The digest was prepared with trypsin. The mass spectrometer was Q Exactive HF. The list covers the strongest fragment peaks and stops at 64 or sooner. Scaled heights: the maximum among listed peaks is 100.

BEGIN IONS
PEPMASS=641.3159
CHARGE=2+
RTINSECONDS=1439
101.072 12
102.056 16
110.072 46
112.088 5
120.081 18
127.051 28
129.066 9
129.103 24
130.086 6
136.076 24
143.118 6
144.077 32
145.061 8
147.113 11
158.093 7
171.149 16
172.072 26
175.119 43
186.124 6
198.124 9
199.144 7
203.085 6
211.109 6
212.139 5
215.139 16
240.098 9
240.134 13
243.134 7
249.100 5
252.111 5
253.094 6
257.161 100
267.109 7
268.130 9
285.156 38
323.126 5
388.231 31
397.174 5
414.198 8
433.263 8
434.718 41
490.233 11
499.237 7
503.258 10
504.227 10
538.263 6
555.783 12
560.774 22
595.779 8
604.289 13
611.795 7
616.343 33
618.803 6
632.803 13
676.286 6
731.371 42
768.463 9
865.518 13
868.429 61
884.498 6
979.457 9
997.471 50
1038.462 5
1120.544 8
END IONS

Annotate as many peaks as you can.
y_1 = 175.119, y_3 = 388.231, y_4 = 503.258, y_5 = 616.343, y_6 = 731.371, y_7 = 868.429, y_7^2+ = 434.718, y_8 = 997.471, y_8^2+ = 499.237, y_9^2+ = 555.783, b_1 = 172.072, b_2 = 285.156, b_3 = 414.198, y_1-17 = 158.093, y_8-18 = 979.457, y_8-18^2+ = 490.233, b_2-17 = 268.130, b_3-17 = 397.174, a_1 = 144.077, a_2 = 257.161, precursor-17^2+ = 632.803, LE-28 internal = 215.139, LE internal = 243.134, EH-18 internal = 249.100, HD internal = 253.094, EH internal = 267.109, Imm-E = 102.056, Imm-H = 110.072, Imm-R-17 = 112.088

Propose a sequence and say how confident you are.
(+57.02)-NLEHDLDNVR
How sure: fairly confident, 85%
Lower-ranked matches: something else [doubtful, 15%]

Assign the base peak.
m/z 257.161 is labelled a_2, which refers to the first 2 residues (NL), charge 1+, minus CO.